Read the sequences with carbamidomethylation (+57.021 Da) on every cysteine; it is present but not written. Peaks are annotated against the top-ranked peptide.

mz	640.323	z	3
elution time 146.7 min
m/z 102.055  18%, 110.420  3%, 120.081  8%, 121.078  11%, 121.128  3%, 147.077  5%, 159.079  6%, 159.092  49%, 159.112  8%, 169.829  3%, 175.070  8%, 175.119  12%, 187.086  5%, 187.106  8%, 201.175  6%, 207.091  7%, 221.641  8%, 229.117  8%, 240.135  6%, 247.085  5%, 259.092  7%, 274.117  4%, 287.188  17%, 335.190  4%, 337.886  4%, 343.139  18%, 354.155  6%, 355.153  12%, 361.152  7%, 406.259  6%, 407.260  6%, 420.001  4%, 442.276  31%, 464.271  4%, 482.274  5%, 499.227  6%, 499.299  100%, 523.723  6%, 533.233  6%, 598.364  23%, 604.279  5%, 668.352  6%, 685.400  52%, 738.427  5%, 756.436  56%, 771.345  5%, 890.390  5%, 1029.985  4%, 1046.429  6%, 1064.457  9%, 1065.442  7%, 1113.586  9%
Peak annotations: 175.119 y1; 442.276 y4; 221.641 y4^2; 499.299 y5; 598.364 y6; 685.400 y7; 756.436 y8; 1113.586 y11; 175.070 b2; 361.152 b3; 533.233 b5; 1064.457 b10; 482.274 y5-17; 738.427 y8-18; 343.139 b3-18; 1046.429 b10-18; 147.077 a2; 159.112 internal SV-28; 187.106 internal SV; 229.117 internal VE; 259.092 internal EE; 274.117 internal SW; 102.055 imm. E; 159.092 imm. W
Possible sequences:
#1 SSWATSSVEEVASVGPGIR: 0.99
Theoretical neutral mass: 1917.9432 Da
Matched intensity: 73%
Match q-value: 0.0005
Observed mass: 1917.947 Da
Termini: one end was not made by the enzyme

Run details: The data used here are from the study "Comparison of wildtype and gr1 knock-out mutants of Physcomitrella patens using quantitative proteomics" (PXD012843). Species of origin: Physcomitrium patens. The study asks how loss of the plastid/mitochondrial glutathione reductase GR1 affects the moss proteome and redox balance. Wild-type background (redox sensor line) and gr1 knockout protonema were metabolically labelled with 15N and mixed, under low light or after 1 h of high light, with one label swap per light condition. Enzyme: trypsin. Run on Q Exactive, fragmented with HCD.